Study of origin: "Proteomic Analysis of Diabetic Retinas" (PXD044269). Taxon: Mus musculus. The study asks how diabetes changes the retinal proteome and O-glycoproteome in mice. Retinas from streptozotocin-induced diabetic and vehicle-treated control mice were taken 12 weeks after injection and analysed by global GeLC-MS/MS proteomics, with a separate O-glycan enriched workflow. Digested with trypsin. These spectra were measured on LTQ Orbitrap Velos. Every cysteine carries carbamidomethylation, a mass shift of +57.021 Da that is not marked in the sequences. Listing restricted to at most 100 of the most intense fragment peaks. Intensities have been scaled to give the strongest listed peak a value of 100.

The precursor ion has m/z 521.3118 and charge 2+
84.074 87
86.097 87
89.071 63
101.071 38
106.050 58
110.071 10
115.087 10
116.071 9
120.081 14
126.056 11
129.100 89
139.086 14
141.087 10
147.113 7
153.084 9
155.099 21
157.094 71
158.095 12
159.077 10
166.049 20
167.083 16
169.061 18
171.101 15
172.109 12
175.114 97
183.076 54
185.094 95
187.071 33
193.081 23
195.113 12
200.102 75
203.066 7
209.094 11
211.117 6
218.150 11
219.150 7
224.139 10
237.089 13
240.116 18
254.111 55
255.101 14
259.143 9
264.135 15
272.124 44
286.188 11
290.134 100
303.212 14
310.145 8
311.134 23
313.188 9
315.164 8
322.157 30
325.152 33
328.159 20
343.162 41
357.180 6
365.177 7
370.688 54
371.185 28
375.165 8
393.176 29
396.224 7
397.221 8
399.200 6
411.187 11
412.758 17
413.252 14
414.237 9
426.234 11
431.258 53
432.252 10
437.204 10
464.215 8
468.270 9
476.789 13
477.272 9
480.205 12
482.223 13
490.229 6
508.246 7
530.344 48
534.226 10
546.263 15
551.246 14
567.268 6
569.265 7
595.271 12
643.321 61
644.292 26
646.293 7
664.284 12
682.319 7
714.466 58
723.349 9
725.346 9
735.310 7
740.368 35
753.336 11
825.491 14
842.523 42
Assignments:
m/z 303.212: y(2) +KR
m/z 530.344: y(4) +VQ
m/z 714.466: y(6) +AL
m/z 842.523: y(7) +Q
m/z 200.102: b(2) +AQ
m/z 328.159: b(3) +Q
m/z 399.200: b(4) +A
m/z 158.095: y(1)-NH3
m/z 286.188: y(2)-NH3
m/z 825.491: y(7)-NH3
m/z 413.252: y(7)-NH3 2+
m/z 477.272: y(8)-NH3 2+
m/z 183.076: b(2)-NH3
m/z 310.145: b(3)-H2O
m/z 311.134: b(3)-NH3
m/z 172.109: a(2)
m/z 313.188: internal QAL
m/z 86.097: immonium L/I
m/z 101.071: immonium Q
Assignment: AQQALVQKR (confidence 0.99)
Modified residues: none
Calculated mass: 1040.6091 Da
Share of listed intensity explained: 23%
Bonds covered: 5 of 8
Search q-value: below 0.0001
Measured neutral mass: 1040.609 Da
Order not fixed by the main ion series: A1-Q2, V6-Q7, K8-R9